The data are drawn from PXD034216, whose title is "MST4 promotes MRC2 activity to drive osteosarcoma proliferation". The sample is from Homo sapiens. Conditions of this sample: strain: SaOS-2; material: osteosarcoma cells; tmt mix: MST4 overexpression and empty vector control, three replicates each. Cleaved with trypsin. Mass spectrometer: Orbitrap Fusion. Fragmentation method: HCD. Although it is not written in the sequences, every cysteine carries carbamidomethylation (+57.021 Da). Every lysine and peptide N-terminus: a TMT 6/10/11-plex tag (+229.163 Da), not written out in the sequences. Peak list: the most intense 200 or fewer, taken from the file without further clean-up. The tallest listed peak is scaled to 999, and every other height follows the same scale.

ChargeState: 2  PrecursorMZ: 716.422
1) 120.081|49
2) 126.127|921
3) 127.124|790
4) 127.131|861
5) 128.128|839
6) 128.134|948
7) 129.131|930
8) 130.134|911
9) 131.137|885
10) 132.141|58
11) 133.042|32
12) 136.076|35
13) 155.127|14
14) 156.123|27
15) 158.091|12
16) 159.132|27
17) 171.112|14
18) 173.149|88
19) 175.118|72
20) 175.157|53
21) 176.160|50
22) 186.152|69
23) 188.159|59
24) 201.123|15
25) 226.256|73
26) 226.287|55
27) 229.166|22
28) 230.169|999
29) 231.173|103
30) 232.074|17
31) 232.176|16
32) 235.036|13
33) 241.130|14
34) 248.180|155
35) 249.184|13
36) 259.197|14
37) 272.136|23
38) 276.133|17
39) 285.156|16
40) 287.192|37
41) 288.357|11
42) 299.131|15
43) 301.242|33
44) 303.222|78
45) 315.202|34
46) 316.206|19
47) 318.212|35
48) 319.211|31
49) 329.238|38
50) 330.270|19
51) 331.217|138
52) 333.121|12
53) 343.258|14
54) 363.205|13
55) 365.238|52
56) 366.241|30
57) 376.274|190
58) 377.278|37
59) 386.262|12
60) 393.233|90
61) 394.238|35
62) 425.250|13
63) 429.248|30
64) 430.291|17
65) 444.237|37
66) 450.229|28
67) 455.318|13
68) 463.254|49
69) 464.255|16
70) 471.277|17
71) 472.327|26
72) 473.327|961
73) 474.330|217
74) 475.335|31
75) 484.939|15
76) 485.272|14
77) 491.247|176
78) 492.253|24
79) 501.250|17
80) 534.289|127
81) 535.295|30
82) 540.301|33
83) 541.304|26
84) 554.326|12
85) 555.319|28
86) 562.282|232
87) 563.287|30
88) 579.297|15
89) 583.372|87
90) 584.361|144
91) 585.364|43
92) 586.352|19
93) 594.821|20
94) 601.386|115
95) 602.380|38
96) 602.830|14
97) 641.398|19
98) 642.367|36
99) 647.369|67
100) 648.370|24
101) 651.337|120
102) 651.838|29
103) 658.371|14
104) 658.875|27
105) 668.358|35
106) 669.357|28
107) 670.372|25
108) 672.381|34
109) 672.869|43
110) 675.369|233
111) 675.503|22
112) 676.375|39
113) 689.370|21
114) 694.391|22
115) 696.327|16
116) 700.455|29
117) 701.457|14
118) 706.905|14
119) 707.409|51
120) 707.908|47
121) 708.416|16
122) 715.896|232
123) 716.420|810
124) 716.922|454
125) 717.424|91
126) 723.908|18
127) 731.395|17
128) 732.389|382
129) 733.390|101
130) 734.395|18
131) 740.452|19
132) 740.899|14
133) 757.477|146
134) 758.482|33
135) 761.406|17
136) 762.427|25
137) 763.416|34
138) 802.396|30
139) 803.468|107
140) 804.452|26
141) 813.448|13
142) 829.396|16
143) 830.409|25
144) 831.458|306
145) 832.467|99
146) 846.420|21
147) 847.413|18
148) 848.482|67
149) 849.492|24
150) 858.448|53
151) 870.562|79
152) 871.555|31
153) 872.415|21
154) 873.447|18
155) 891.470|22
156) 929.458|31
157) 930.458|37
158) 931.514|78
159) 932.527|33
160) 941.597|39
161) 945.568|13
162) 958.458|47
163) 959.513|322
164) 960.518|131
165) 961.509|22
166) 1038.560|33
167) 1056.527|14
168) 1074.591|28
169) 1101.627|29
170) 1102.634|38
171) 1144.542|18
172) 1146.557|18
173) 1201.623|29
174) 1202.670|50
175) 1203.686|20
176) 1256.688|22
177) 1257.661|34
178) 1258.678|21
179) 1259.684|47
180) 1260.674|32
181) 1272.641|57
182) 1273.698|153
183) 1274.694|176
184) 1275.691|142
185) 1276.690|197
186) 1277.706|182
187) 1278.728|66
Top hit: TCALGVQPK 99%
Modified residues: only the fixed ones; Elemental formula: C57[13C]8H112N14[15N]2O17S; Monoisotopic mass: 1430.8321 Da; Bond coverage: 8 of 8; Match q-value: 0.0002; Observed mass: 1430.829 Da
Annotated peaks:
126.127	reporter ion
127.124	reporter ion
127.131	reporter ion
128.128	reporter ion
128.134	reporter ion
129.131	reporter ion
130.134	reporter ion
131.137	reporter ion
132.141	reporter ion isotope
133.042	imm C(cam)
171.112	internal LG
230.169	intact tag
231.173	intact tag isotope
232.074	internal CA
232.176	intact tag 2nd isotope
285.156	internal GVQ
303.222	a1
331.217	b1
376.274	y1
377.278	y1 isotope
455.318	y2-H2O
463.254	a2
464.255	a2 isotope
473.327	y2
474.330	y2 isotope
475.335	y2 2nd isotope
491.247	b2
492.253	b2 isotope
534.289	a3
535.295	a3 isotope
562.282	b3
563.287	b3 isotope
583.372	y3-H2O
584.361	y3-NH3
585.364	y3-NH3 isotope
601.386	y3
647.369	a4
648.370	a4 isotope
675.369	b4
676.375	b4 isotope
700.455	y4
701.457	y4 isotope
716.420	prec++
716.922	prec++ isotope
717.424	prec++ 2nd isotope
732.389	b5
733.390	b5 isotope
734.395	b5 2nd isotope
740.452	y5-NH3
757.477	y5
758.482	y5 isotope
803.468	a6
813.448	b6-H2O
831.458	b6
832.467	b6 isotope
870.562	y6
941.597	y7
959.513	b7
960.518	b7 isotope
1038.560	b8-H2O
1101.627	y8
1102.634	y8 isotope